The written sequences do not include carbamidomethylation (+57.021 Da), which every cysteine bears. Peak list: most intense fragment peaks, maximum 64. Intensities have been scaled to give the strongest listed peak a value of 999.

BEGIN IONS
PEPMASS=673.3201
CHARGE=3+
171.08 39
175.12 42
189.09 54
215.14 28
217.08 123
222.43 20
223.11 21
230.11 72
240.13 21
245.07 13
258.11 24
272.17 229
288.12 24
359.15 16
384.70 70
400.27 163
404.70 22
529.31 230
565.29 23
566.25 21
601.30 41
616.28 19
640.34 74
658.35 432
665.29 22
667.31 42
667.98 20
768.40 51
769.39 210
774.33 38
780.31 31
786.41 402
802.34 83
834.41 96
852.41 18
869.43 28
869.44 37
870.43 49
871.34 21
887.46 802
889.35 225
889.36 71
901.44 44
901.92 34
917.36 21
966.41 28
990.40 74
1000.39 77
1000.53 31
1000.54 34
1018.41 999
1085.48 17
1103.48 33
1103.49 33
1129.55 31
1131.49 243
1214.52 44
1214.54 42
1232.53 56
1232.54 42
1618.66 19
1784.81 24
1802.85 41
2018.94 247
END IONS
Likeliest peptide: TDANRDTDEITQEEKPR 99%
Elemental formula: C80H132N26O35
Calculated mass: 2016.9348 Da
Mass error: +1.8 ppm
Intensity explained: 75%
Bond coverage: 11 of 16
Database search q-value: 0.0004
Neutral mass: 2016.938 Da
Residues the ladder does not order: T1-D2, N4-D8
Labelled peaks:
mz,ion
1018.41,b9
887.46,y7
658.35,y5
786.41,y6
1131.49,b10
529.31,y4
272.17,y2
769.39,y6-NH3
400.27,y3
217.08,b2
640.34,y5-H2O
230.11,internal TQ
889.36,b8
384.70,y6-H2O²⁺
189.09,a2
768.40,y6-H2O
870.43,y7-NH3
901.44,y15²⁺
1214.52,b11-H2O
1232.54,b11
175.12,y1
667.31,p-H2O³⁺
601.30,y15³⁺
1000.54,y8
1103.49,a10
215.14,internal IT
258.11,internal QE
288.12,b3
565.29,y9²⁺
566.25,b10²⁺
245.07,internal DE

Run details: The sample derives from Verticillium dahliae JR2. The study tests whether the clock proteins Frq and Frh of the plant pathogenic fungus Verticillium dahliae form a complex, and whether this depends on arginine 806 of Frh. GFP pull-downs from strains expressing Frh-GFP or Frh(R806H)-GFP were compared with a wild-type control carrying free GFP, in three biological replicates. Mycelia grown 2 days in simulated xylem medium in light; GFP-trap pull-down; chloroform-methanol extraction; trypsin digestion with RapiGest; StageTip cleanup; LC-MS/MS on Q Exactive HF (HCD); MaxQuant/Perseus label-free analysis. Experimental condition: strain: JR2; material: mycelium; medium: simulated xylem medium; time: 2 days; extract: GFP pull-down eluate. enzyme=trypsin. These spectra were measured on Q Exactive HF. Peaks come from MaxQuant's processed lists, in which most multiply charged fragments are given as 1+.